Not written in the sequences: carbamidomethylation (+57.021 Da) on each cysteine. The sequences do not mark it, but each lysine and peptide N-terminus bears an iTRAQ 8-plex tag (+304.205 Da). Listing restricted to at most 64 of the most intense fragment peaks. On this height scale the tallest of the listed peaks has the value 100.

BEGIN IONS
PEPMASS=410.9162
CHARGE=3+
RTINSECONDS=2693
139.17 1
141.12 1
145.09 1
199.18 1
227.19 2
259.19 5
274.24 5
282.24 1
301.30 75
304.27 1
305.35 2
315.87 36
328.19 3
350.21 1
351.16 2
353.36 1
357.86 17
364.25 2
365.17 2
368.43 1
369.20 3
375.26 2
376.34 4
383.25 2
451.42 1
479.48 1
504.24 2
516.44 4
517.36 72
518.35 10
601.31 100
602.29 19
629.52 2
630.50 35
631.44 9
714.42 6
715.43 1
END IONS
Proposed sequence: VILPDDVR
Confidence: very strong
Mods: only the fixed ones
Molecular formula: C48[13C]7H95N14[15N]O16
Calculated mass: 1229.7286 Da
Mass error: -1.5 ppm
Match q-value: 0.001
Protein match: Rab-like protein 6 (Rabl6, A6JT87)
Precursor neutral mass: 1229.727 Da
Fragment ions: 259.19 b2(2+) | 274.24 y2 | 301.30 y5(2+) | 315.87 b3(2+) | 357.86 y6(2+) | 376.34 a1 | 504.24 y4 | 517.36 b2 | 518.35 b2 M+1 | 601.31 y5 | 602.29 y5 M+1 | 630.50 b3 | 631.44 b3 M+1 | 714.42 y6 | 715.43 y6 M+1

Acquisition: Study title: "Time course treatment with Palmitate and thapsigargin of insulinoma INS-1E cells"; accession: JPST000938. The sample originates from Rattus rattus. Conditions of this sample: material: INS-1E insulinoma cells; strain: INS-1E. Peptides were generated by digestion with trypsin. Peptides were fragmented with CID and the spectra were recorded on LTQ Orbitrap Velos. Expect fragment mass errors of up to 0.5 m/z.